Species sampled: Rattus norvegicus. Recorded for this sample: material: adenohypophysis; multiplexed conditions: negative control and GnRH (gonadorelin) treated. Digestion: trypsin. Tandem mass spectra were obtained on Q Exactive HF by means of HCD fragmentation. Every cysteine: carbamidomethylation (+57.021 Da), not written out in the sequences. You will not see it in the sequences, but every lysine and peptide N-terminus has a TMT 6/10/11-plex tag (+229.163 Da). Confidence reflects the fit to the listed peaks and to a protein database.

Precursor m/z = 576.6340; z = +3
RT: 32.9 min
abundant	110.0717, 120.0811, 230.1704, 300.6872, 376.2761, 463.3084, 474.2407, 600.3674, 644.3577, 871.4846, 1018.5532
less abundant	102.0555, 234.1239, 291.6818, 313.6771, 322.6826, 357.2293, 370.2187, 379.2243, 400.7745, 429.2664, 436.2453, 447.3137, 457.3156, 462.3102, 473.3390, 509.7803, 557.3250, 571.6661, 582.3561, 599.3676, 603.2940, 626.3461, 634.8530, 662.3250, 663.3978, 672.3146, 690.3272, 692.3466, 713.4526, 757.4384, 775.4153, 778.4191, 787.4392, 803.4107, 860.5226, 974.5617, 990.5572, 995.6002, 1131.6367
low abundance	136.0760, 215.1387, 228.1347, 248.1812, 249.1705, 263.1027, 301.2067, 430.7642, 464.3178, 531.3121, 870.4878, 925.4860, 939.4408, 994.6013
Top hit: GSNDSIFDSEAK (prob. 0.99)
Calculated monoisotopic mass: 1726.8779 Da; Precursor mass error: +1.3 ppm; Organism: Rattus norvegicus; Precursor neutral mass: 1726.880 Da; Order not shown by the fragments: G1-D4, D8-E10
Interpreted peaks: 102.0555 (imm. E), 120.0811 (imm. F), 230.1704 (intact tag), 376.2761 (y1), 447.3137 (y2), 603.2940 (b4), 672.3146 (b5-H2O), 690.3272 (b5), 775.4153 (a6), 778.4191 (y5), 803.4107 (b6), 925.4860 (y6)